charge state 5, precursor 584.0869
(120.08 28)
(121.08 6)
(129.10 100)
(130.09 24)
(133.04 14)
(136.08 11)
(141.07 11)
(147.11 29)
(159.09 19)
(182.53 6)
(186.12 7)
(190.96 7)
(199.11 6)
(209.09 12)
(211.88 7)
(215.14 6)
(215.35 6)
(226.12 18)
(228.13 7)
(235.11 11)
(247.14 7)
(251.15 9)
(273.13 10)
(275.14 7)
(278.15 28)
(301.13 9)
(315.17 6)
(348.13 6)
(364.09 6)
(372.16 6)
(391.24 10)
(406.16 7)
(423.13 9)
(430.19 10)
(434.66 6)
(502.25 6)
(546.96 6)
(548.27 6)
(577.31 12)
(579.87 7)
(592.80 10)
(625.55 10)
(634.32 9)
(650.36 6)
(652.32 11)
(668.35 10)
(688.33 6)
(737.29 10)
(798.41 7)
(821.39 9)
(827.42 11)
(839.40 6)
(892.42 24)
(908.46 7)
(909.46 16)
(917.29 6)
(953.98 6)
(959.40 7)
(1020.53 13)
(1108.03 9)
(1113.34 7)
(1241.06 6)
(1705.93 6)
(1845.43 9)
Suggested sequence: DKADFC[Carbamidomethyl]IIHYAGKVDYKADEWLMK (confidence 90%)
Mods: carbamidomethylation on C6 | Mass error: -0.2 ppm | Bond coverage: 11 of 23
Assignments:
mz,ion
120.08,immonium F
129.10,y1-H2O+
130.09,y1-NH3+
133.04,immonium C(cam)
136.08,immonium Y
147.11,y1+
159.09,immonium W
226.12,b2-H2O+
278.15,y2+
315.17,b3+
391.24,y3+
423.13,internal-DFC[Carbamidomethyl]
430.19,b4+
502.25,y8-NH3++
577.31,y4+
737.29,b6+
821.39,y6+
827.42,y14++
892.42,y7+
1020.53,y8+

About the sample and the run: The analysed material came from Homo sapiens. Conditions of this sample: clinical group: histologically normal; time: fetal; material: ovary; extract: basic reversed-phase peptide fractionation; method: basic reversed-phase fractionation, LTQ Orbitrap Elite; fraction: 15. The digesting enzyme was trypsin. Fragmentation | HCD.